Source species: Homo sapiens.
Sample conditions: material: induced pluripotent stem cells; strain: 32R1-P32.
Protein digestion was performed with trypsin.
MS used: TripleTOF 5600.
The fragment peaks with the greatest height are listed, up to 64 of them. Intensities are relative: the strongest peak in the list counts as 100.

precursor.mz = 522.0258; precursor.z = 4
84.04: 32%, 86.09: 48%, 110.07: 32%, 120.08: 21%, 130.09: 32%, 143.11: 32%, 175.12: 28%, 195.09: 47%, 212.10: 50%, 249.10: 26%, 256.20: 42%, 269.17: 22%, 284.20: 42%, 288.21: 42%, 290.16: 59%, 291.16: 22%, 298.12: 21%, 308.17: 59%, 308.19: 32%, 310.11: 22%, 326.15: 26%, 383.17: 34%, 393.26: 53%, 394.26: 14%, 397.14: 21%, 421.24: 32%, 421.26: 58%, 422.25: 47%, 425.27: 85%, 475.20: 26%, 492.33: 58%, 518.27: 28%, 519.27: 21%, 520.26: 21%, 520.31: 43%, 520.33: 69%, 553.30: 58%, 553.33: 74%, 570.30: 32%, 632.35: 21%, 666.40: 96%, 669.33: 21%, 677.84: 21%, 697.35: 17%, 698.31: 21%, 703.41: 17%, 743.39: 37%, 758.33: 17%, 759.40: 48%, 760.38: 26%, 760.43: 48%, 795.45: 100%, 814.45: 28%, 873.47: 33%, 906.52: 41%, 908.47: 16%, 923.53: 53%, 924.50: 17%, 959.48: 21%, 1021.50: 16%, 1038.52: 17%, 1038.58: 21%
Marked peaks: y1 175.12 | y2 288.21 | y3 425.27 | y4 553.33 | y5 666.40 | y6 795.45 | y8 1038.52 | y9^2 570.30 | y11^2 677.84 | b2 195.09 | b3 308.17 | b4 421.26 | b5 520.33 | y8-17 1021.50 | y11-17^2 669.33 | b3-18 290.16 | a4 393.26 | a5 492.33 | GLL internal 284.20 | PNN internal 326.15 | imm(E-18) 84.04 | imm(L/I) 86.09 | imm(H) 110.07
Peptide: HGLLVPNNTTDQELQHIR (prob. 0.99)
Modified residues: none
Molecular formula: C89H145N29O29
Theoretical neutral mass: 2084.0763 Da
Precursor error: -1.1 ppm
Intensity explained: 49%
Cleavages seen: 13 of 17
Source protein: Eukaryotic translation initiation factor 6 (EIF6, P56537)
Taxon: Homo sapiens
Neutral mass: 2084.074 Da